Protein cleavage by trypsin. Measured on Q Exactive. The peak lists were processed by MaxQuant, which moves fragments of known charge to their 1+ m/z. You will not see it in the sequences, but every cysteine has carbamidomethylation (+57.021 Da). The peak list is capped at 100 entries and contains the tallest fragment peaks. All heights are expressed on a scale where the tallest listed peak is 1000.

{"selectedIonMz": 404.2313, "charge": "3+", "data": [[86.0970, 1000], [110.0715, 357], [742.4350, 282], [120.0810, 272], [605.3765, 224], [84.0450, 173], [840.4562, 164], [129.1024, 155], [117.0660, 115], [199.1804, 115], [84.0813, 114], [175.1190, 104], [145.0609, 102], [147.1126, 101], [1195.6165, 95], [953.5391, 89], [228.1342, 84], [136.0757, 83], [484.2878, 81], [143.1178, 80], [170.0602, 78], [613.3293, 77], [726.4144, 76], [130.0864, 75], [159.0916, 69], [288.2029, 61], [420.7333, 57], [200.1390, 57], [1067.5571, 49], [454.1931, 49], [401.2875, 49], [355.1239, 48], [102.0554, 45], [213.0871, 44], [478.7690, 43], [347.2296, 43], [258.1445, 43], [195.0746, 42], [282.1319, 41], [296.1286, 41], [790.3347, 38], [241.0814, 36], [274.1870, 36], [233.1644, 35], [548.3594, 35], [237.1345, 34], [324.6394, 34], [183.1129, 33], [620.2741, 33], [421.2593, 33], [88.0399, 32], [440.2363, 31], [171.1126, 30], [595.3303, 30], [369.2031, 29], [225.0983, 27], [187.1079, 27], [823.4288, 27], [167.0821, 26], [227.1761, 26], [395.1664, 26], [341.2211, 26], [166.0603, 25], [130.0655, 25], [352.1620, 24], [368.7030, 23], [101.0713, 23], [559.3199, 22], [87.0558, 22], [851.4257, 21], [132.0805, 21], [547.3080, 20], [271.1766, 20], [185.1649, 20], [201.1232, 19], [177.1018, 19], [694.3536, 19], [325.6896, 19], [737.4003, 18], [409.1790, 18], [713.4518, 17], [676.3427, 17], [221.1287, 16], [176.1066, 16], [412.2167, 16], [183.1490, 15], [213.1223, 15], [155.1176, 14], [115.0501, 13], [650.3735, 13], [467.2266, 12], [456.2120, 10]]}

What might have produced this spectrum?
1. SGLINLEHSLK 0.99

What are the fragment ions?
y1 +K: 147.11
y3 +SL: 347.23
y4 +H: 484.29
y5 +E: 613.33
y6 +L: 726.41
y7 +N: 840.46
y7++: 420.73
y8 +I: 953.54
b2 +SG: 145.06
b3 +L: 258.14
y1-H2O: 129.10
y1-NH3: 130.09
y7-NH3: 823.43
y7-NH3++: 412.22
a2: 117.07
GL-CO internal: 143.12
GL internal: 171.11
SL-H2O internal: 183.11
LI-CO internal: 199.18
IN-CO internal: 200.14
SL internal: 201.12
HS internal: 225.10
LI internal: 227.18
IN internal: 228.13
LEHS internal: 467.23
imm. E-H2O: 84.05
imm. K-NH3: 84.08
imm. L/I: 86.10
imm. N: 87.06
imm. E: 102.06
imm. H: 110.07

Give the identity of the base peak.
m/z 86.0970, ion imm. L/I, the immonium ion of leucine or isoleucine.

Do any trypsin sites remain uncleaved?
Zero.